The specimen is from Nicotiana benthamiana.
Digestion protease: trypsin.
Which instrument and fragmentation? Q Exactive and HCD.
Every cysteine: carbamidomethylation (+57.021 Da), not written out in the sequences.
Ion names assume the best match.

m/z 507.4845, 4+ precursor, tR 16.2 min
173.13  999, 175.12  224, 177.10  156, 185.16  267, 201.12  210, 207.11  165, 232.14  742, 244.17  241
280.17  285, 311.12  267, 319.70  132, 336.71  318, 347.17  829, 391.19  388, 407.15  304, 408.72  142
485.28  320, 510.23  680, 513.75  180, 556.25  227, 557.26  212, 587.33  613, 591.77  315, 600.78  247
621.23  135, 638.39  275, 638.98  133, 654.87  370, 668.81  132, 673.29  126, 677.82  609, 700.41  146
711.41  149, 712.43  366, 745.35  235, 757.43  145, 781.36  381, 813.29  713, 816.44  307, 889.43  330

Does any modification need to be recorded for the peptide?
Negative.

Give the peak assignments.
175.12  y1 +R
232.14  y2 +G
347.17  y3 +D
510.23  y4 +Y
673.29  y5 +Y
889.43  b7
513.75  b8^2+ +H
557.26  b9^2+ +S
600.78  b10^2+ +S
677.82  b12^2+ +PG
591.77  b10-H2O^2+
668.81  b12-H2O^2+
177.10  a2

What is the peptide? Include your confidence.
- GFVYREHHSSPGYYDGR | 99%

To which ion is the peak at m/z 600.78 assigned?
The peak at m/z 600.78 belongs to b10^2+, i.e. the first 10 residues (GFVYREHHSS), charge 2+.

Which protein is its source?
Ribulose bisphosphate carboxylase small subunit (Q8SAQ3), residues 8 to 24.

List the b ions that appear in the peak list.
b7, b8, b9, b10 and b12.

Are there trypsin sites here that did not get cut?
No cut occurred after R5, so the count is 1.